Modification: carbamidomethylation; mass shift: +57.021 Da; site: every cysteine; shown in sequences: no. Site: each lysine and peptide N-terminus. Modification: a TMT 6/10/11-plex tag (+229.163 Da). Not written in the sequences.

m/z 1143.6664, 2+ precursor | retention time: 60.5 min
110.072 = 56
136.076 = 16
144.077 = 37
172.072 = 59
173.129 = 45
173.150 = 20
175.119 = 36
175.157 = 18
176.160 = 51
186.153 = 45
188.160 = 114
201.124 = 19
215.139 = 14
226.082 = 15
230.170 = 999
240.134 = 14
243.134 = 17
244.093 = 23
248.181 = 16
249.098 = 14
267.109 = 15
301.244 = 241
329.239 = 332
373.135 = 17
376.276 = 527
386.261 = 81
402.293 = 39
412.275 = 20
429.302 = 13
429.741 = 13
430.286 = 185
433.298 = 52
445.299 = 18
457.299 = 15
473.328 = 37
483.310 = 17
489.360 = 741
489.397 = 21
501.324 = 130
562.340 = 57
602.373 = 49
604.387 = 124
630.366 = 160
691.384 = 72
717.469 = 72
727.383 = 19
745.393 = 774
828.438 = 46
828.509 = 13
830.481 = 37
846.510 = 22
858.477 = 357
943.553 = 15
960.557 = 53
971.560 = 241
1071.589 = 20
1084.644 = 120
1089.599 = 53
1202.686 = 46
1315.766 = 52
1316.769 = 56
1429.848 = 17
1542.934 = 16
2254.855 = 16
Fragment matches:
376.276 → y1 +K
489.360 → y2 +I
604.387 → y3 +D
717.469 → y4 +L
846.510 → y5 +E
960.557 → y6 +N
1089.599 → y7 +E
1202.686 → y8 +I
1315.766 → y9 +L
329.239 → b1 +V
430.286 → b2 +T
501.324 → b3 +A
630.366 → b4 +E
745.393 → b5 +D
858.477 → b6 +L
971.560 → b7 +I
1084.644 → b8 +L
828.509 → y5-H2O
1071.589 → y7-H2O
412.275 → b2-H2O
483.310 → b3-H2O
727.383 → b5-H2O
301.244 → a1
402.293 → a2
473.328 → a3
602.373 → a4
830.481 → a6
215.139 → int. IE-CO
226.082 → int. EN-H2O
243.134 → int. IE
244.093 → int. EN
373.135 → int. ENE
230.170 → tag ion
1316.769 → y9 M+1
Candidate: VTAEDLILIENELDIK
Estimated confidence: confident
PTMs: only the fixed ones
Molecular formula: C97[13C]8H178N20[15N]2O33
Monoisotopic mass: 2285.3136 Da
Mass error: +2.0 ppm
Share of listed intensity explained: 85%
Cleavages seen: 15 of 15
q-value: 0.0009
Precursor neutral mass: 2285.318 Da
Residues the ladder does not order: none

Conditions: Organism of origin: Mus musculus. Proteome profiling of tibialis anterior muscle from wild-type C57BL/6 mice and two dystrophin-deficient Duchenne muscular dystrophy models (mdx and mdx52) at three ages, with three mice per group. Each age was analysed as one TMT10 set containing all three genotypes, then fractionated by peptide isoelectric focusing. Enzyme: trypsin. For these measurements the instrument was Q Exactive and fragmentation was done by HCD.